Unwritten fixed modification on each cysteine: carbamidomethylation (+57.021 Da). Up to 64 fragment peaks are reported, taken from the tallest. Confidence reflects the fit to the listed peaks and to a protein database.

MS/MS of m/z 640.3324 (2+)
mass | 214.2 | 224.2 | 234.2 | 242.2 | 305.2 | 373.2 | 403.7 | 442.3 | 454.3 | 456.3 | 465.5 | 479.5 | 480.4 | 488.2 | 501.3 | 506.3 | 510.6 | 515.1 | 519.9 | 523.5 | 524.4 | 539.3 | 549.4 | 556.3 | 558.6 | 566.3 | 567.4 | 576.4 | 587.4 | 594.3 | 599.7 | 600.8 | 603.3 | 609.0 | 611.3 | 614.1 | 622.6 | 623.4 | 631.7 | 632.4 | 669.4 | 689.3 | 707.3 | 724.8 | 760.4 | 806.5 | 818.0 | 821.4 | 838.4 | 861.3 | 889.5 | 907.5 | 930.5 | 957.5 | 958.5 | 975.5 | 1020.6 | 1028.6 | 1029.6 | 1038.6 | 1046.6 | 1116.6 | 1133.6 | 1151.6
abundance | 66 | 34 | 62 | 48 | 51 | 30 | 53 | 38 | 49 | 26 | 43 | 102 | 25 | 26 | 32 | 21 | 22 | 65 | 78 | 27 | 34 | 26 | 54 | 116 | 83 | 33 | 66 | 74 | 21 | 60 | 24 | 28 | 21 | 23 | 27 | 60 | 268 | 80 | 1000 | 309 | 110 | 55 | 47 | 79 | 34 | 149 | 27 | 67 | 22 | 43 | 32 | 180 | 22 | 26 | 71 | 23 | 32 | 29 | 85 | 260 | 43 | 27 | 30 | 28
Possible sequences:
1. QLMTHINHASK (99%)
Mods: none | Molecular formula: C54H90N18O16S | Precursor error: -0.0 ppm | Intensity explained: 59% | Bond coverage: 9 of 10 | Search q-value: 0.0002 | Neutral mass: 1278.650 Da
Matched peaks: y2 (234.2) | y3 (305.2) | y4 (442.3) | y5 (556.3) | y6 (669.4) | y7 (806.5) | y8 (907.5) | y8 2+ (454.3) | y9 (1038.6) | y10 (1151.6) | b2 (242.2) | b3 (373.2) | b5 (611.3) | b7 (838.4) | b8 (975.5) | b9 (1046.6) | y5-NH3 (539.3) | y8-H2O (889.5) | y9-H2O (1020.6) | b2-H2O (224.2) | b4-H2O (456.3) | b5-NH3 (594.3) | b6-NH3 (707.3) | b7-NH3 (821.4) | b8-H2O (957.5) | b8-NH3 (958.5) | b9-H2O (1028.6) | b9-NH3 (1029.6) | b10-NH3 (1116.6) | a2 (214.2) | p-H2O 2+ (631.7)

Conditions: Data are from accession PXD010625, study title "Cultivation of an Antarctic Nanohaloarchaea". The sample: run type: fraction series; organism: Candidatus Nanohaloarchaeum antarcticus with Halorubrum lacusprofundi (enrichment co-culture); material: cells (whole cell protein extract); extract: SDS-PAGE gel slice, in-gel trypsin digest; fraction: gel slice 95-175 kDa. The peptides result from digestion with trypsin. Instrument of acquisition: Orbitrap Fusion Lumos. Low-resolution MS/MS; allow 0.5 m/z on fragment masses.